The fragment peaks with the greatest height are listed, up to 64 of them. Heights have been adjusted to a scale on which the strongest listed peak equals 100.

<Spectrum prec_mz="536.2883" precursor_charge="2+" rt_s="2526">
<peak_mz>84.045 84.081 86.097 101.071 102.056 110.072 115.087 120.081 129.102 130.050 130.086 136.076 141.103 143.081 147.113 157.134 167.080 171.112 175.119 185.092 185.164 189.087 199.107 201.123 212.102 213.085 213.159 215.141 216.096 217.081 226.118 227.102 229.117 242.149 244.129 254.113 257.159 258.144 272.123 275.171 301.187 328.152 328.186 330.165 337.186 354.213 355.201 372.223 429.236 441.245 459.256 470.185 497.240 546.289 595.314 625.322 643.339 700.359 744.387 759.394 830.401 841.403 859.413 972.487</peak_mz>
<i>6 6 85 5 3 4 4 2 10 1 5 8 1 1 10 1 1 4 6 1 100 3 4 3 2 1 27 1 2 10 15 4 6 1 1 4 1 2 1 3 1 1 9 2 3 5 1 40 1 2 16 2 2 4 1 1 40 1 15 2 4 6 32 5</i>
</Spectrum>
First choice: VLDTPSSPQK
Est. probability: 99%
Modifications: none; Formula: C46H78N12O17; Share of listed intensity explained: 87%; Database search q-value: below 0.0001; Protein match: Titin isoform X1 (ttn.1, A0AC58GHJ4); Measured neutral mass: 1070.562 Da; Order not shown by the fragments: V1-L2
Assignments: 84.05 (Imm-Q-17), 84.08 (Imm-K-17), 86.10 (Imm-L/I), 101.07 (Imm-Q), 129.10 (y1-18), 130.09 (y1-17), 147.11 (y1), 167.08 (int PS-18), 171.11 (int TP-28), 185.09 (int PS), 185.16 (a2), 189.09 (int DT-28), 199.11 (int TP), 201.12 (int LD-28), 213.16 (b2), 217.08 (int DT), 226.12 (int PQ), 229.12 (int LD), 254.11 (int PSS-18), 257.16 (y2-18), 258.14 (y2-17), 272.12 (int PSS), 275.17 (y2), 328.19 (b3), 330.17 (int LDT), 354.21 (y3-18), 355.20 (y3-17), 372.22 (y3), 429.24 (b4), 441.25 (y4-18), 459.26 (y4), 546.29 (y5), 643.34 (y6), 744.39 (y7), 841.40 (y8-18), 859.41 (y8)

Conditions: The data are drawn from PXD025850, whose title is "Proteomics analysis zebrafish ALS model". Sample organism: Danio rerio. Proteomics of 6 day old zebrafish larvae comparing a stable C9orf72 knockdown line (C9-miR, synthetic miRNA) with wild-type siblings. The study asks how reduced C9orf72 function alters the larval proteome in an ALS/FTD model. The sample: material: whole larvae; time: 6 days post fertilization. The protease used was trypsin. Spectra from Q Exactive.